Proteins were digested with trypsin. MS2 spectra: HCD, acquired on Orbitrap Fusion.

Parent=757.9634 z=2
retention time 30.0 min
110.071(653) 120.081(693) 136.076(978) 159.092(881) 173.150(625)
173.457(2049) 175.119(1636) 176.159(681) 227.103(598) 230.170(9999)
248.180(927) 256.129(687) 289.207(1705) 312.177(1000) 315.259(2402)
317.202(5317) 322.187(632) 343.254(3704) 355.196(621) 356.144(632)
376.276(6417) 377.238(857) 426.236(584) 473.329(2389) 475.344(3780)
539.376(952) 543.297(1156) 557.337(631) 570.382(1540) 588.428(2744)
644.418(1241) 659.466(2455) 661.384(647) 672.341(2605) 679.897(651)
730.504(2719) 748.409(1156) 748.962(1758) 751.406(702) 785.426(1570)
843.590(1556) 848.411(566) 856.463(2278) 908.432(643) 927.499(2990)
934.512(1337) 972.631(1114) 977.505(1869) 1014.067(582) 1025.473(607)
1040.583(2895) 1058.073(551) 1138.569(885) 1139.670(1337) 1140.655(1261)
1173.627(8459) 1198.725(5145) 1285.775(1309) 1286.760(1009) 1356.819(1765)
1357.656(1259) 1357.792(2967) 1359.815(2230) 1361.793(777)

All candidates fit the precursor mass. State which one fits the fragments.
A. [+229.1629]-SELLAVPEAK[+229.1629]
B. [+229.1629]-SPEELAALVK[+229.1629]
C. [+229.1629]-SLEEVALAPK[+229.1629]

Option: B; peptide: [+229.1629]-SPEELAALVK[+229.1629]. Tally of matched b and y ions: 4 for A, 15 for B and 5 for C.

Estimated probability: 99%
Interpreted peaks: 376.276 y1, 475.344 y2, 588.428 y3, 659.466 y4, 730.504 y5, 843.590 y6, 972.631 y7, 1198.725 y9, 317.202 b1, 543.297 b3, 672.341 b4, 785.426 b5, 856.463 b6, 927.499 b7, 1040.583 b8, 289.207 a1, 748.962 p-H2O++, 227.103 PE internal, 356.144 PEE internal, 230.170 whole tag